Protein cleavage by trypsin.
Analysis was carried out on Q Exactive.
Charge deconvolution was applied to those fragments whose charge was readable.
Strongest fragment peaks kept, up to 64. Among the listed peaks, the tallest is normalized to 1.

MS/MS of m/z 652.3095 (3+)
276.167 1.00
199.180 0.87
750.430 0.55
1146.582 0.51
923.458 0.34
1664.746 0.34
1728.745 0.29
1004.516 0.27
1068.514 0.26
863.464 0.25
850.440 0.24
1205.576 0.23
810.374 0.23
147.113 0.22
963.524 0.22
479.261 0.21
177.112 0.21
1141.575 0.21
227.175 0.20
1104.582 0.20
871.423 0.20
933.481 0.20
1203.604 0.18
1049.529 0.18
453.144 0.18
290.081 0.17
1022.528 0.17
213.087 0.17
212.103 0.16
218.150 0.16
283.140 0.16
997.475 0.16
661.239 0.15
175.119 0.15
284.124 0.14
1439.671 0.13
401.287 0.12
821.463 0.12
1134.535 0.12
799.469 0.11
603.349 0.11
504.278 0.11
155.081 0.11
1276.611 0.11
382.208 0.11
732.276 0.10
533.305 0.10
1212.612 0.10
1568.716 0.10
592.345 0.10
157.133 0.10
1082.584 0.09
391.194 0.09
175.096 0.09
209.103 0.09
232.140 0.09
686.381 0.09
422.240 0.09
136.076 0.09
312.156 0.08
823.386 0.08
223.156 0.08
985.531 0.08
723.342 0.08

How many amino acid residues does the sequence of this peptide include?
The peptide has 18 residues.

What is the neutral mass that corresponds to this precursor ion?
Neutral mass: 1953.907 Da; formula: (m/z − 1.00728) × 3.

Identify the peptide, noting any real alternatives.
ILC(cam)EYAHAM(ox)GNSLGGFAK
ID confidence: 0.99

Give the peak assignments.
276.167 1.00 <unknown>
199.180 0.87 <a2>
750.430 0.55 <unknown>
1146.582 0.51 <unknown>
923.458 0.34 <unknown>
1664.746 0.34 <y16-64>
1728.745 0.29 <y16>
1004.516 0.27 <y11-64>
1068.514 0.26 <y11>
863.464 0.25 <unknown>
850.440 0.24 <y9>
1205.576 0.23 <y12>
810.374 0.23 <unknown>
147.113 0.22 <y1>
963.524 0.22 <unknown>
479.261 0.21 <y5>
177.112 0.21 <unknown>
1141.575 0.21 <y12-64>
227.175 0.20 <b2>
1104.582 0.20 <unknown>
871.423 0.20 <unknown>
933.481 0.20 <y10-64>
1203.604 0.18 <unknown>
1049.529 0.18 <unknown>
453.144 0.18 <int. C(cam)EY>
290.081 0.17 <unknown>
1022.528 0.17 <unknown>
213.087 0.17 <unknown>
212.103 0.16 <unknown>
218.150 0.16 <y2>
283.140 0.16 <unknown>
997.475 0.16 <y10>
661.239 0.15 <unknown>
175.119 0.15 <unknown>
284.124 0.14 <unknown>
1439.671 0.13 <y14>
401.287 0.12 <unknown>
821.463 0.12 <unknown>
1134.535 0.12 <unknown>
799.469 0.11 <unknown>
603.349 0.11 <unknown>
504.278 0.11 <unknown>
155.081 0.11 <unknown>
1276.611 0.11 <y13>
382.208 0.11 <unknown>
732.276 0.10 <unknown>
533.305 0.10 <unknown>
1212.612 0.10 <y13-64>
1568.716 0.10 <y15>
592.345 0.10 <y6>
157.133 0.10 <unknown>
1082.584 0.09 <unknown>
391.194 0.09 <unknown>
175.096 0.09 <unknown>
209.103 0.09 <unknown>
232.140 0.09 <unknown>
686.381 0.09 <unknown>
422.240 0.09 <y4>
136.076 0.09 <imm Y>
312.156 0.08 <unknown>
823.386 0.08 <unknown>
223.156 0.08 <unknown>
985.531 0.08 <unknown>
723.342 0.08 <unknown>

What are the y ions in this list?
y1, y2, y4, y5, y6, y9, y10, y11, y12, y13, y14, y15 and y16.

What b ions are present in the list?
b2.